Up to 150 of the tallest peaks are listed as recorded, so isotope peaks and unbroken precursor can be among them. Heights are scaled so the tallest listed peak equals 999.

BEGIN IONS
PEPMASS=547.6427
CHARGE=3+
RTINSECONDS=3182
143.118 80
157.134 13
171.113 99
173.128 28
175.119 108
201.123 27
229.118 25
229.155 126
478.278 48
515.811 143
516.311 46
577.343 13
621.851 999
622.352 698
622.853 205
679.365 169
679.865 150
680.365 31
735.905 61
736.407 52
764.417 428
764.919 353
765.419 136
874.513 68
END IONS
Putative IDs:
- LGIDPDRPTVVFVGR | 99%
Molecular formula: C74H121N21O21 | Precursor mass error: +1.0 ppm | Matched intensity: 97% | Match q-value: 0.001 | Measured neutral mass: 1639.906 Da
Matched peaks:
* 175.119 = y1
* 478.278 = y4
* 577.343 = y5
* 874.513 = y8
* 515.811 = y9^2+
* 621.851 = y11^2+
* 679.365 = y12^2+
* 735.905 = y13^2+
* 764.417 = y14^2+
* 171.113 = b2
* 143.118 = a2
* 173.128 = internal-TV-28
* 201.123 = internal-TV
* 229.118 = internal-ID
* 516.311 = y9^2+ isotope
* 622.352 = y11^2+ isotope
* 622.853 = y11^2+ 2nd isotope
* 679.865 = y12^2+ isotope
* 680.365 = y12^2+ 2nd isotope
* 736.407 = y13^2+ isotope
* 764.919 = y14^2+ isotope
* 765.419 = y14^2+ 2nd isotope

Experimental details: Conditions of this sample: organism: Homo sapiens; material: dental calculus (ancient). Proteolysis was carried out with trypsin. The peptides were measured on Q Exactive HF.